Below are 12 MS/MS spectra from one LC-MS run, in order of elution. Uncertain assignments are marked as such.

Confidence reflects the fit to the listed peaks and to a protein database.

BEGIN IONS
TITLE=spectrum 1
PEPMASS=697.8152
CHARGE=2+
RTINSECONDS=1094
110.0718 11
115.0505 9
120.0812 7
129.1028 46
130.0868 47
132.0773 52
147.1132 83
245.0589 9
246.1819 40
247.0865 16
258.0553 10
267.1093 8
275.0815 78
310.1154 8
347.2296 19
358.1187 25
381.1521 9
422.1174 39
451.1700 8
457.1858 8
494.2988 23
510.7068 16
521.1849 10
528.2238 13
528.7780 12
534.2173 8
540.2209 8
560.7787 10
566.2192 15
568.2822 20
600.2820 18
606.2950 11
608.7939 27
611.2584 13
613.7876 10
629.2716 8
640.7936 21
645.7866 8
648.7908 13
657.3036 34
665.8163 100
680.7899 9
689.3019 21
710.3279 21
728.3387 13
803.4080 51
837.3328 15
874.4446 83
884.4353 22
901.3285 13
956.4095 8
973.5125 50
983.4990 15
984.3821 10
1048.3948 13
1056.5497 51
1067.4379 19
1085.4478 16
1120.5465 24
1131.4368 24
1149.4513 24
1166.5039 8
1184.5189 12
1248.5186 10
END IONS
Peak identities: y_1 = 147.1132; y_2 = 246.1819; y_3 = 347.2296; y_4 = 494.2988; y_6 = 803.4080; y_7 = 874.4446; y_8 = 973.5125; y_9 = 1120.5465; y_9^2 = 560.7787; y_10^2 = 640.7936; b_2 = 275.0815; b_3 = 422.1174; b_4 = 521.1849; b_7 = 901.3285; b_7^2 = 451.1700; b_8 = 1048.3948; b_9 = 1149.4513; b_10 = 1248.5186; y_1-H2O = 129.1028; y_1-NH3 = 130.0868; y_9-CH4SO = 1056.5497; y_9-CH4SO^2 = 528.7780; y_10-CH4SO^2 = 608.7939; b_2-NH3 = 258.0553; b_3-CH4SO = 358.1187; b_4-CH4SO = 457.1858; b_5-CH4SO = 528.2238; b_7-CH4SO = 837.3328; b_9-CH4SO = 1085.4478; b_9-H2O = 1131.4368; b_9-H2O^2 = 566.2192; b_10-CH4SO = 1184.5189; a_2 = 247.0865; parent-CH4SO^2 = 665.8163; parent-NH3^2 = 689.3019; int HD(+57.02) = 310.1154; int AHD(+57.02) = 381.1521; immonium H = 110.0718; immonium F = 120.0812
Suggested sequence: NC(+57.02)M(+15.99)VAHD(+57.02)FTVK
Est. probability: 40%
Alternatives: NC(+57.02)M(+15.99)VAH(+57.02)DFTVK (prob. 35%)
The fragments leave the site open.

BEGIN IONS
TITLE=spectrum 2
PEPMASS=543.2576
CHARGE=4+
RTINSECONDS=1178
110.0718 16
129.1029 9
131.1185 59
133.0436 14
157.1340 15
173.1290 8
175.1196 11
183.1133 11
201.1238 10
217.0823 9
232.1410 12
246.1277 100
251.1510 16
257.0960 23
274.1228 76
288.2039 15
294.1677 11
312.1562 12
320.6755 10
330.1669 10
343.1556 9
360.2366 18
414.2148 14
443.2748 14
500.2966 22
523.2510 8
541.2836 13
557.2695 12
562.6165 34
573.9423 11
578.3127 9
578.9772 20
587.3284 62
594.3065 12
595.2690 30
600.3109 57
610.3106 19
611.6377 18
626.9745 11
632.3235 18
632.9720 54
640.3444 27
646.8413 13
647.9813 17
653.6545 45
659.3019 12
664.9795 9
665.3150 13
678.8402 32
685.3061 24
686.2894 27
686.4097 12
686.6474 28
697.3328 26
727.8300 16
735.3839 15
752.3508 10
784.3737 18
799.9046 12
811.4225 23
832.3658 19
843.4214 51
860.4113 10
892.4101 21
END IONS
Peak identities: y_1 = 175.1196; y_2 = 232.1410; y_3 = 360.2366; y_6 = 685.3061; y_6^2 = 343.1556; y_7 = 784.3737; y_11^2 = 659.3019; y_12^2 = 727.8300; y_13^3 = 523.2510; y_15^2 = 892.4101; y_15^3 = 595.2690; y_16^3 = 632.9720; b_2 = 274.1228; y_4-H3PO4 = 443.2748; y_5-H3PO4 = 500.2966; y_6-H3PO4 = 587.3284; y_6-H3PO4^2 = 294.1677; y_11-H3PO4^2 = 610.3106; y_12-H3PO4^2 = 678.8402; y_13-H3PO4^2 = 735.3839; y_14-H3PO4^2 = 799.9046; y_15-H3PO4^2 = 843.4214; y_15-CH4SO^2 = 860.4113; a_2 = 246.1277; int LS-CO = 173.1290; int LS-H2O = 183.1133; int LS = 201.1238; int SE = 217.0823; int IH = 251.1510; int LSE-H2O = 312.1562; int LSE = 330.1669; immonium H = 110.0718; immonium C(cam) = 133.0436
Suggested sequence: LC(+57.02)LSEIHKM(+15.99)EEVSGT(+79.97)KGR
Est. probability: 95%
Alternatives: none

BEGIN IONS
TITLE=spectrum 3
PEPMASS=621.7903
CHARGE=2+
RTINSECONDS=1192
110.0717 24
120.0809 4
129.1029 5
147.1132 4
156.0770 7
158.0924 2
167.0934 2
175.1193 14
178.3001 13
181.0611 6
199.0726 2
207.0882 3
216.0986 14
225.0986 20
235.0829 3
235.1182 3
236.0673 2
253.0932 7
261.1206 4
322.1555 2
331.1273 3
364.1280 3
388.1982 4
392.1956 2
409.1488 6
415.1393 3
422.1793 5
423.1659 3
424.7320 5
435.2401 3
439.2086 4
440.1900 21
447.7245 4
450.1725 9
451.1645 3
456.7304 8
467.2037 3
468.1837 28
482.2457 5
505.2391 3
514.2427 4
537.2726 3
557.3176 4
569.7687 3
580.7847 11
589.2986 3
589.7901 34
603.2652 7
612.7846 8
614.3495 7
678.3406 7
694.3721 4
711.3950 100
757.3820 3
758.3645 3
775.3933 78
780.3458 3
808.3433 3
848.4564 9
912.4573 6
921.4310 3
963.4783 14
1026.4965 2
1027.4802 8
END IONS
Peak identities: y_1 = 175.1193; y_2 = 322.1555; y_3 = 435.2401; y_5 = 678.3406; y_6 = 775.3933; y_6^2 = 388.1982; y_7 = 912.4573; y_7^2 = 456.7304; y_8 = 1027.4802; y_8^2 = 514.2427; b_2 = 216.0986; b_3 = 331.1273; b_4 = 468.1837; b_7 = 808.3433; b_8 = 921.4310; y_1-NH3 = 158.0924; y_4-CH4SO = 557.3176; y_6-CH4SO = 711.3950; y_6-NH3 = 758.3645; y_7-CH4SO = 848.4564; y_7-CH4SO^2 = 424.7320; y_8-CH4SO = 963.4783; y_8-CH4SO^2 = 482.2457; b_2-NH3 = 199.0726; b_4-H2O = 450.1725; a_4 = 440.1900; a_7 = 780.3458; parent-CH4SO^2 = 589.7901; parent-H2O^2 = 612.7846; int N(+0.98)H-CO = 225.0986; int HP = 235.1182; int N(+0.98)H = 253.0932; immonium H = 110.0717
Suggested sequence: SQN(+0.98)HPGWLM(+15.99)R
Est. probability: 99%
Alternatives: none

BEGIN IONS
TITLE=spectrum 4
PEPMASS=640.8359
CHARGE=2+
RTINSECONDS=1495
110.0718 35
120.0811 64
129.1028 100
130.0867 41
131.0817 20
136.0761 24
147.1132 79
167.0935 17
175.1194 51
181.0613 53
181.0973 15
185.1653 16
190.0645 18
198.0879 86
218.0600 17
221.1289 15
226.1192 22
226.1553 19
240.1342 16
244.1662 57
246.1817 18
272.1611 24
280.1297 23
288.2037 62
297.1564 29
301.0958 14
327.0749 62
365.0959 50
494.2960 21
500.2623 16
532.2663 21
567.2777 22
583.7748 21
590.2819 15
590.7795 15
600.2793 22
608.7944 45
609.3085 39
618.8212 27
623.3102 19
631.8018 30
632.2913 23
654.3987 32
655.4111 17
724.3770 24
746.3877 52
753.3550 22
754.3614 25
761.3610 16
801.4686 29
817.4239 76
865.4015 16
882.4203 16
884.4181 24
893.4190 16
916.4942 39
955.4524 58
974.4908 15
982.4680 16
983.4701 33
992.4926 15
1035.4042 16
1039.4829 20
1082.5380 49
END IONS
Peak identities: -
Suggested sequence: no reliable match

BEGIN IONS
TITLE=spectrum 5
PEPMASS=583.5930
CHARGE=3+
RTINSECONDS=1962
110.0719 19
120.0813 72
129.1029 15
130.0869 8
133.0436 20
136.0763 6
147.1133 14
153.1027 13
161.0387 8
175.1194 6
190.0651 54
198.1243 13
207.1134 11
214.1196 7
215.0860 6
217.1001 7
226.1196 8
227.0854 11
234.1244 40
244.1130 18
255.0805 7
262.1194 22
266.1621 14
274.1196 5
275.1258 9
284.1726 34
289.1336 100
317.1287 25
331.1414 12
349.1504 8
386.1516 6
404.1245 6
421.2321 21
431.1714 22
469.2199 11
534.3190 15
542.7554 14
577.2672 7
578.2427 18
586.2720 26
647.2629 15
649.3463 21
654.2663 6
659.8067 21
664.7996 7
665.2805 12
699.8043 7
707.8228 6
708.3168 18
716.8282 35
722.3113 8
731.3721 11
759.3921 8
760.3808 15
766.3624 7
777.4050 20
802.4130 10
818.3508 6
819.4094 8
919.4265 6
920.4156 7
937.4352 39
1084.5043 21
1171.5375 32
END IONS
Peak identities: y_1 = 147.1133; y_2 = 284.1726; y_3 = 421.2321; y_4 = 534.3190; y_5 = 649.3463; y_6 = 777.4050; y_7 = 937.4352; y_7^2 = 469.2199; y_8 = 1084.5043; y_8^2 = 542.7554; y_9 = 1171.5375; y_9^2 = 586.2720; y_10^2 = 659.8067; y_11^2 = 716.8282; y_12^2 = 766.3624; b_2 = 317.1287; b_3 = 431.1714; b_4 = 578.2427; b_5 = 665.2805; y_1-H2O = 129.1029; y_1-NH3 = 130.0869; y_2-H2O = 266.1621; y_6-H2O = 759.3921; y_6-NH3 = 760.3808; y_7-H2O = 919.4265; y_7-NH3 = 920.4156; y_9-H2O^2 = 577.2672; y_11-H2O^2 = 707.8228; y_11-NH3^2 = 708.3168; b_5-H2O = 647.2629; a_1 = 190.0651; a_2 = 289.1336; int VN = 214.1196; int NF-CO = 234.1244; int NF = 262.1194; int HH = 275.1258; int NFS-H2O = 331.1414; int NFS = 349.1504; int C(+57.02)QD = 404.1245; immonium H = 110.0719; immonium F = 120.0813; immonium C(cam) = 133.0436
Suggested sequence: (+57.02)-C(+57.02)VNFSFC(+57.02)QDLHHK
Est. probability: 75%
Alternatives: none

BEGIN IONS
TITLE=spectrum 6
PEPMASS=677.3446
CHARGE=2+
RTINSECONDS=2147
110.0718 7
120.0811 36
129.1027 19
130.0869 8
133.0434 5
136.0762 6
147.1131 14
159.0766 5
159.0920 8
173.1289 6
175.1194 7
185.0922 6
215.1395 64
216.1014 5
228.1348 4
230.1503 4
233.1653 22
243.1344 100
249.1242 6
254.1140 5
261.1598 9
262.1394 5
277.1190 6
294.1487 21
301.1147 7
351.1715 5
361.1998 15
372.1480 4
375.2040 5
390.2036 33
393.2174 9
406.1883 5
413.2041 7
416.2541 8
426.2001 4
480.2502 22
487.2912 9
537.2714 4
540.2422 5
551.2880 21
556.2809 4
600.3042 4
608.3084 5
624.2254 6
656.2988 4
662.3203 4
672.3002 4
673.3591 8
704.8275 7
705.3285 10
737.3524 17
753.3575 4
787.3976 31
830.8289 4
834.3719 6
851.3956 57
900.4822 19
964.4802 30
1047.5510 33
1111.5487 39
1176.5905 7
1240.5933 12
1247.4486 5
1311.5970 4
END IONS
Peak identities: y_1 = 147.1131; y_2 = 294.1487; y_3 = 393.2174; y_4 = 480.2502; y_5 = 551.2880; y_6 = 737.3524; y_7 = 851.3956; y_7^2 = 426.2001; y_8 = 964.4802; y_9 = 1111.5487; y_9^2 = 556.2809; y_10 = 1240.5933; b_2 = 243.1344; b_3 = 390.2036; y_1-H2O = 129.1027; y_1-NH3 = 130.0869; y_2-CH4SO = 230.1503; y_2-NH3 = 277.1190; y_3-H2O = 375.2040; y_4-CH4SO = 416.2541; y_5-CH4SO = 487.2912; y_7-CH4SO = 787.3976; y_7-NH3 = 834.3719; y_8-CH4SO = 900.4822; y_9-CH4SO = 1047.5510; y_10-CH4SO = 1176.5905; b_5-NH3 = 600.3042; a_2 = 215.1395; int AS = 159.0766; int LN = 228.1348; int FL-CO = 233.1653; int FL = 261.1598; int NE(+57.02) = 301.1147; immonium F = 120.0811
Suggested sequence: IEFLNE(+57.02)ASVM(+15.99)K
Est. probability: 75%
Alternatives: none

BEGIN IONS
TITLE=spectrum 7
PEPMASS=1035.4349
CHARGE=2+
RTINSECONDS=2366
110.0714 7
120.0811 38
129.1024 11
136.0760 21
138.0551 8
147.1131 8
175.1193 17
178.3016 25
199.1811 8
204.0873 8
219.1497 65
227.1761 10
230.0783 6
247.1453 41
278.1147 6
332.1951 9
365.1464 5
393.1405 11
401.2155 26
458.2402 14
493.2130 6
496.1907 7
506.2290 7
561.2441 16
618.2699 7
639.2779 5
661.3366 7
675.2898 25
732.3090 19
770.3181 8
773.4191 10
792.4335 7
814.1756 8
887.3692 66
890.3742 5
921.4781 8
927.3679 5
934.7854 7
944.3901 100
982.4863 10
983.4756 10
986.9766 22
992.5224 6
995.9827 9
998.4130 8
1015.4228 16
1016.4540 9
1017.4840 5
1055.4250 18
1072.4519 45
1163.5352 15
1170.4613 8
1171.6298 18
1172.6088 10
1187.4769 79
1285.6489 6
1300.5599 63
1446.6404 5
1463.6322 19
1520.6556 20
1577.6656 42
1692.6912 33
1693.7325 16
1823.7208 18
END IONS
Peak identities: y_1 = 175.1193; y_3 = 401.2155; y_4 = 561.2441; y_5 = 675.2898; y_7 = 944.3901; y_8 = 1072.4519; y_9 = 1187.4769; y_10 = 1300.5599; y_11 = 1463.6322; y_11^2 = 732.3090; y_12 = 1520.6556; y_13 = 1577.6656; y_14 = 1692.6912; y_15 = 1823.7208; b_2 = 247.1453; b_4 = 493.2130; b_7 = 770.3181; y_7-NH3 = 927.3679; y_8-NH3 = 1055.4250; y_9-NH3 = 1170.4613; a_2 = 219.1497; int DGG = 230.0783; int GGY = 278.1147; int DGGY = 393.1405; immonium F = 120.0811; immonium Y = 136.0760
Suggested sequence: FVMDGGYLDQPD(+57.02)NC(+57.02)PER
Est. probability: 65%
Alternatives: FVMDGGYLDQPDNC(+57.02)PE(+57.02)R (prob. 5%)
The fragments leave the site open.

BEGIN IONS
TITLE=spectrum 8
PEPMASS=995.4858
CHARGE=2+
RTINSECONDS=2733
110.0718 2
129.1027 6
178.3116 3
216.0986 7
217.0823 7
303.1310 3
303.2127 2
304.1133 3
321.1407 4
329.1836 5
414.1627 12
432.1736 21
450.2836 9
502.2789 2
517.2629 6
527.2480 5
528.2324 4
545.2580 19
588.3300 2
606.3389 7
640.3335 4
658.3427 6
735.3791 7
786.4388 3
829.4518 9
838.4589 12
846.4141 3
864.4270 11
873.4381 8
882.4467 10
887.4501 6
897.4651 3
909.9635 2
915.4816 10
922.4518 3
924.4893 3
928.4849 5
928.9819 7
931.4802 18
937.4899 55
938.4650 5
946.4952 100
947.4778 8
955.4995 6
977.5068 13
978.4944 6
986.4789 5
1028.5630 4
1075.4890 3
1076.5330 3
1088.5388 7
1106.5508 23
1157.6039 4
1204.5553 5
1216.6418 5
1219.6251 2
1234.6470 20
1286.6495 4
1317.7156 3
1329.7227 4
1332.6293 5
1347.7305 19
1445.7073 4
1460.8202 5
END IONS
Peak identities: y_2 = 303.2127; y_3 = 450.2836; y_8 = 1075.4890; y_10 = 1332.6293; y_11 = 1445.7073; y_14^2 = 887.4501; b_2 = 217.0823; b_3 = 304.1133; b_4 = 432.1736; b_5 = 545.2580; b_6 = 658.3427; b_7 = 786.4388; b_8 = 915.4816; b_9 = 1028.5630; b_10 = 1157.6039; b_11 = 1286.6495; y_1-H2O = 129.1027; y_5-H3PO4 = 606.3389; y_6-H3PO4 = 735.3791; y_7-H3PO4 = 864.4270; y_8-H3PO4 = 977.5068; y_9-H3PO4 = 1106.5508; y_10-H3PO4 = 1234.6470; y_11-H3PO4 = 1347.7305; y_12-H3PO4 = 1460.8202; y_14-H3PO4^2 = 838.4589; b_4-H2O = 414.1627; b_5-H2O = 527.2480; b_5-NH3 = 528.2324; b_6-H2O = 640.3335; b_8-H2O = 897.4651; b_15-H3PO4^2 = 873.4381; a_5 = 517.2629; parent-H3PO4^2 = 946.4952; parent-H2O^2 = 986.4789; int SQ = 216.0986; int SQI = 329.1836
Suggested sequence: TDSQILKELEESS(+79.97)FRK
Est. probability: 60%
Alternatives: TDSQILKELEES(+79.97)SFRK (prob. 40%)
The fragments leave the site open.

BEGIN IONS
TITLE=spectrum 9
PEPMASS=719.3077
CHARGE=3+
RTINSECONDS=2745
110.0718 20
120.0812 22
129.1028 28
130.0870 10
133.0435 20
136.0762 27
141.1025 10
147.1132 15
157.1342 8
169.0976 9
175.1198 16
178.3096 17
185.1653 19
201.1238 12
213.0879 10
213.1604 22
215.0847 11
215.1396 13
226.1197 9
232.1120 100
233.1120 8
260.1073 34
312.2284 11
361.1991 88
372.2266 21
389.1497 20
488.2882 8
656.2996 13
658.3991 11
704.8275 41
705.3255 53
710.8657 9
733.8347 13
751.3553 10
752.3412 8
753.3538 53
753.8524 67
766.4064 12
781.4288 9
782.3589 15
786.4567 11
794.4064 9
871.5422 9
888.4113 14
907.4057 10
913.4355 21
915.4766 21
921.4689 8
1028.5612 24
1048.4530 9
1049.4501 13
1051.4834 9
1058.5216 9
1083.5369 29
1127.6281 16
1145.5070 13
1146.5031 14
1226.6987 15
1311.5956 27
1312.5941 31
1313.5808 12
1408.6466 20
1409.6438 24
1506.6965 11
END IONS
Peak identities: y_1 = 175.1198; y_2 = 361.1991; y_5 = 751.3553; y_6 = 888.4113; y_7 = 1051.4834; y_9 = 1311.5956; y_9^2 = 656.2996; y_10 = 1408.6466; y_10^2 = 704.8275; y_11^2 = 753.3538; b_2 = 260.1073; b_3 = 389.1497; a_1 = 133.0435; a_2 = 232.1120; immonium H = 110.0718; immonium F = 120.0812; immonium Y = 136.0762; y_10^2 13C = 705.3255; y_11^2 13C = 753.8524; y_9 13C = 1312.5941; y_10 13C = 1409.6438
Suggested sequence: C(+57.02)VETC(+57.02)PPPYYHFQDWR as its M+1 isotope
Est. probability: 30%
Alternatives: none

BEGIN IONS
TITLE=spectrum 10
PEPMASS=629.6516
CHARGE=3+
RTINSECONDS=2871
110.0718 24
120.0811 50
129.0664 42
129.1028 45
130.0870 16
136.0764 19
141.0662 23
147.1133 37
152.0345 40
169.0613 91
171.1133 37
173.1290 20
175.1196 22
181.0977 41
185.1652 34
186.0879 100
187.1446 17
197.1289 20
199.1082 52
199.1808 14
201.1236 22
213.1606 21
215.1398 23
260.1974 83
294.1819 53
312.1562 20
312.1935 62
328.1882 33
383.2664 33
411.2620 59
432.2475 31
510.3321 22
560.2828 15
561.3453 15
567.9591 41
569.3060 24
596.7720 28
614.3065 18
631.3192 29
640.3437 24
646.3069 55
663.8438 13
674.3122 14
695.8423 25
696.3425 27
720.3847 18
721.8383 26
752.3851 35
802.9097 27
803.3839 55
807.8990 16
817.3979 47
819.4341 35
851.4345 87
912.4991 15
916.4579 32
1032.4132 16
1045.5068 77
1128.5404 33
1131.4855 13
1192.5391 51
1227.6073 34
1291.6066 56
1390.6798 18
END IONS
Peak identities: y_1 = 147.1133; y_2 = 260.1974; y_4 = 432.2475; y_5 = 569.3060; y_6 = 640.3437; y_8 = 916.4579; y_9 = 1045.5068; y_10 = 1192.5391; y_10^2 = 596.7720; y_11 = 1291.6066; y_11^2 = 646.3069; y_12 = 1390.6798; y_12^2 = 695.8423; y_13^2 = 752.3851; y_14^2 = 802.9097; y_15^2 = 851.4345; y_15^3 = 567.9591; b_2 = 186.0879; y_1-H2O = 129.1028; y_1-NH3 = 130.0870; y_10-CH4SO = 1128.5404; y_11-CH4SO = 1227.6073; y_11-CH4SO^2 = 614.3065; y_12-CH4SO^2 = 663.8438; y_13-CH4SO^2 = 720.3847; y_15-CH4SO^2 = 819.4341; b_2-NH3 = 169.0613; int PT-CO = 171.1133; int PT-H2O = 181.0977; int LV-CO = 185.1652; int TL-CO = 187.1446; int TL-H2O = 197.1289; int PT = 199.1082; int LV = 213.1606; int TL = 215.1398; int PTL-H2O = 294.1819; int PTL = 312.1935; int PTLV = 411.2620; int PTLVV = 510.3321; immonium H = 110.0718; y_12^2 13C = 696.3425
Suggested sequence: GQPTLVVM(+15.99)ELM(+31.99)AHGDLK
Est. probability: 90%
Alternatives: none

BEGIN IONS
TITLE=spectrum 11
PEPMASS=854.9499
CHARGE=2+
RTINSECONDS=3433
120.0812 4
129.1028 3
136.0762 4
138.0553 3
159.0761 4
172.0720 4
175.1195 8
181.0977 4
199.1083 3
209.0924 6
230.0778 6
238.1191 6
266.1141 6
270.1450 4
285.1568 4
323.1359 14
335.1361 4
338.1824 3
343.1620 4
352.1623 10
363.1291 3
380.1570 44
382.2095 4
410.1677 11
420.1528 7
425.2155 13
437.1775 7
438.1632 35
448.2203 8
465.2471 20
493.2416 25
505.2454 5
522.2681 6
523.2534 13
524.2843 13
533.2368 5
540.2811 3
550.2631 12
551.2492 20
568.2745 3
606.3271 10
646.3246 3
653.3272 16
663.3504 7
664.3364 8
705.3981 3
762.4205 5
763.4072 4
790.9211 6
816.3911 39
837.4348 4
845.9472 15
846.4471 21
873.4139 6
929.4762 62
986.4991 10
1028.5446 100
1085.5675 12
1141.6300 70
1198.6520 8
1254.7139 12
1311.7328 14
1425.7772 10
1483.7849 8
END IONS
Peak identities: y_1 = 175.1195; y_2 = 338.1824; y_3 = 425.2155; y_4 = 524.2843; y_5 = 653.3272; y_6 = 816.3911; y_7 = 929.4762; y_8 = 1028.5446; y_9 = 1141.6300; y_10 = 1254.7139; y_11 = 1311.7328; y_12 = 1425.7772; b_5 = 568.2745; b_2-H2O = 266.1141; b_3-H2O = 380.1570; b_4-H2O = 437.1775; b_4-NH3 = 438.1632; b_5-H2O = 550.2631; b_5-NH3 = 551.2492; b_6-H2O = 663.3504; b_6-NH3 = 664.3364; b_7-H2O = 762.4205; b_7-NH3 = 763.4072; a_1 = 159.0761; a_5 = 540.2811; parent-H2O^2 = 845.9472; int NG = 172.0720; int NGL = 285.1568; int PNGL = 382.2095; immonium Y = 136.0762; parent-H2O^2 13C = 846.4471
Suggested sequence: E(+57.02)PNGLIVLYEVSYR
Est. probability: 70%
Alternatives: none

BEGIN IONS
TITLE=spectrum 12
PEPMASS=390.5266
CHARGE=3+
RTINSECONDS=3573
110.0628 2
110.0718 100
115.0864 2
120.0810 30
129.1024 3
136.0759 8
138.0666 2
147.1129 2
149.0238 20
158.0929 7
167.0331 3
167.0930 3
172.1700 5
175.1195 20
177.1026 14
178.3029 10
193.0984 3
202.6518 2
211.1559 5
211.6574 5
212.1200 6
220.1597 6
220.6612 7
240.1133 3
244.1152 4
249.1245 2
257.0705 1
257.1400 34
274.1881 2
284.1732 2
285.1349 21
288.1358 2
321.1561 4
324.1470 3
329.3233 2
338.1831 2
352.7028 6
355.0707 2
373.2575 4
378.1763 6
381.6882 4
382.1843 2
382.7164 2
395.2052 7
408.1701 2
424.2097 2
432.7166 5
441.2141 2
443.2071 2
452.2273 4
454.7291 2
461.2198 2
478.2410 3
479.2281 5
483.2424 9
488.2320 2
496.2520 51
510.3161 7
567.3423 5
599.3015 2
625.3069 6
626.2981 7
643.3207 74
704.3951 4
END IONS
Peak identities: y_1 = 175.1195; y_2 = 274.1881; y_3 = 373.2575; y_4 = 567.3423; y_4^2 = 284.1732; y_5 = 704.3951; y_5^2 = 352.7028; y_6^2 = 432.7166; y_7^2 = 483.2424; y_1-NH3 = 158.0929; y_6-NH3^2 = 424.2097; b_3-H2O = 288.1358; a_2 = 177.1026; immonium H = 110.0718; immonium F = 120.0810
Suggested sequence: GFTC(+57.02)HH(+57.02)VVR
Est. probability: 60%
Alternatives: GFTC(+57.02)H(+57.02)HVVR (prob. 10%)
The fragments leave the site open.

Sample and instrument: Origin (species): Homo sapiens. Recorded for this sample: strain: HepG2; material: cells; genotype: ectopic expression of FLAG-tagged insulin receptor; extract: anti-FLAG immunoprecipitation of insulin receptor, on-bead trypsin digest. Protease: trypsin. Spectra were recorded on Orbitrap Fusion Lumos using HCD fragmentation.